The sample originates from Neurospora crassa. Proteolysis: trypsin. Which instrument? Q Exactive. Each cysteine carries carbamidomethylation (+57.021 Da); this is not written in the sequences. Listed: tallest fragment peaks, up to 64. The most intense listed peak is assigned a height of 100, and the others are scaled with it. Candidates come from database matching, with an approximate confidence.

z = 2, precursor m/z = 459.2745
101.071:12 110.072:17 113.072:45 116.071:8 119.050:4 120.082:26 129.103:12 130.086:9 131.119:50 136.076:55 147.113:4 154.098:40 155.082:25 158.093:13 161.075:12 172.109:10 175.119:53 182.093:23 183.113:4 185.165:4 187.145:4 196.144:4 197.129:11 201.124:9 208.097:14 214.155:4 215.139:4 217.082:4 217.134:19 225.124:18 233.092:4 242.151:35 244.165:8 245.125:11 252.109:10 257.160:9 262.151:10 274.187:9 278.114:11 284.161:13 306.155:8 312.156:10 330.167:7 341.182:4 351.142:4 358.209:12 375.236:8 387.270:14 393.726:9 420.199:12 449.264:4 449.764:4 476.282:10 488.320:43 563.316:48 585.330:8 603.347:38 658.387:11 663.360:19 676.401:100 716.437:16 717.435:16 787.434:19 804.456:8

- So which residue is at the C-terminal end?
  The residue is arginine (R).

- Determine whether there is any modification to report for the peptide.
  No, none to report.

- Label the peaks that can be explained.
  101.071 (imm. Q) | 158.093 (y1-NH3+) | 175.119 (y1+) | 214.155 (a2+) | 225.124 (b2-NH3+) | 242.151 (b2+) | 245.125 (y2-NH3+) | 262.151 (y2+) | 358.209 (y3-NH3+) | 375.236 (y3+) | 393.726 (y7-H2O++) | 476.282 (y4+) | 563.316 (y5+) | 658.387 (y6-H2O+) | 676.401 (y6+) | 787.434 (y7-NH3+) | 804.456 (y7+)

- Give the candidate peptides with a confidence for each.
  LQLSTLSR, probability 99%

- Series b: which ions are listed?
  b2.

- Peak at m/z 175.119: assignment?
  mz=175.119; ion=y1+; description=the last residue (R), charge 1+